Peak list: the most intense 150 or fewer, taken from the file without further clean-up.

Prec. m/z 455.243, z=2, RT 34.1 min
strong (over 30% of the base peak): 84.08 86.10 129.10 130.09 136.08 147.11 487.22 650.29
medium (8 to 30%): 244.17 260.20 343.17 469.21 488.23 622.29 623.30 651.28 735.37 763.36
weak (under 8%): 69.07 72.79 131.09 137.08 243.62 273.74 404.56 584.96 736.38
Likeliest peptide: RADGSYIK (confident, 98%)
PTMs: none
Chemical formula: C39H64N12O13
Backbone bonds with an ion: 4 of 7
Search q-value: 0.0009
Protein match: Large ribosomal subunit protein uL14 (rplN, Q04MM6)
Protein positions: 71-78
Observed mass: 908.471 Da
Residues whose order the peaks leave open: R1-D3, G4-S5
Explained peaks: 86.10 = Imm-L/I | 129.10 = y1-18 | 130.09 = y1-17 | 136.08 = Imm-Y | 137.08 = Imm-Y M+1 | 147.11 = y1 | 260.20 = y2 | 343.17 = b3 | 487.22 = b5 | 622.29 = a6 | 623.30 = a6 M+1 | 650.29 = b6 | 735.37 = y7-18 | 736.38 = y7-18 M+1

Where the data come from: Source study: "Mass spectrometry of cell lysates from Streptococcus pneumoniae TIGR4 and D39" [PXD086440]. Organisms in this study: Streptococcus pneumoniae TIGR4 and Streptococcus pneumoniae D39. The proteins had been digested by trypsin. Which instrument? Q Exactive HF.